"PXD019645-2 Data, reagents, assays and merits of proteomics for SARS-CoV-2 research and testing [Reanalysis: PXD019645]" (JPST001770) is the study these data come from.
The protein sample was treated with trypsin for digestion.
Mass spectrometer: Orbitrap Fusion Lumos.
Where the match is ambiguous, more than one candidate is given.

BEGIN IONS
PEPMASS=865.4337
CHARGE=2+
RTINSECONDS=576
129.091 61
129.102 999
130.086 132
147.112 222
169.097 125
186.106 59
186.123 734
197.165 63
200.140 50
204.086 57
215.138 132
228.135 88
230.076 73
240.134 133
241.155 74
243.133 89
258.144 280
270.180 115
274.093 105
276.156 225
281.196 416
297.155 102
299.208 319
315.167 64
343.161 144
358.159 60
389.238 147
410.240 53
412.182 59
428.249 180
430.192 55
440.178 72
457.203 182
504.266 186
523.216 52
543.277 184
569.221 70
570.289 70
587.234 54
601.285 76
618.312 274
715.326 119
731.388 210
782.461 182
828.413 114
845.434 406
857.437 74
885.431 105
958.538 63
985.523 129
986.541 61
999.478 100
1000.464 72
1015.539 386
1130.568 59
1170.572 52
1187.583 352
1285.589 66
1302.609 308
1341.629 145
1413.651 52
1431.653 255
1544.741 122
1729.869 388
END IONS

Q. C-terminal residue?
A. It is lysine (K).

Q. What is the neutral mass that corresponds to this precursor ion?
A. It is 1728.853 Da, since (m/z − 1.00728) × 2 gives that value.

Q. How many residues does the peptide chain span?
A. The peptide is 16 residues long.

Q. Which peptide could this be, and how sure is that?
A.
* GKLEDGDGINLNDIEK	very strong

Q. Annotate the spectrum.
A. y1-H2O+ at 129.102 | y1-NH3+ at 130.086 | y1+ at 147.112 | b2-NH3+ at 169.097 | b2+ at 186.123 | internal-IN-CO at 200.140 | internal-LE-CO at 215.138 | internal-IN at 228.135 | internal-ND at 230.076 | internal-LE at 243.133 | y2-H2O+ at 258.144 | y2+ at 276.156 | b3-H2O+ at 281.196 | b3+ at 299.208 | internal-LND at 343.161 | internal-LED at 358.159 | y3+ at 389.238 | b4-H2O+ at 410.240 | b4+ at 428.249 | internal-NLND at 457.203 | y4+ at 504.266 | b5+ at 543.277 | y5-NH3+ at 601.285 | y5+ at 618.312 | b7+ at 715.326 | y6+ at 731.388 | y7-NH3+ at 828.413 | y7+ at 845.434 | a9+ at 857.437 | b9+ at 885.431 | b10+ at 999.478 | y9+ at 1015.539 | y10+ at 1130.568 | y11-NH3+ at 1170.572 | y11+ at 1187.583 | y12-NH3+ at 1285.589 | y12+ at 1302.609 | b13+ at 1341.629 | y13-H2O+ at 1413.651 | y13+ at 1431.653 | y14+ at 1544.741

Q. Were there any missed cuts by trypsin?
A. The number of missed sites is 1: after K2.

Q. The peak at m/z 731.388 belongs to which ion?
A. m/z: 731.388 | Ion: y6+ | Description: the last 6 residues (LNDIEK), charge 1+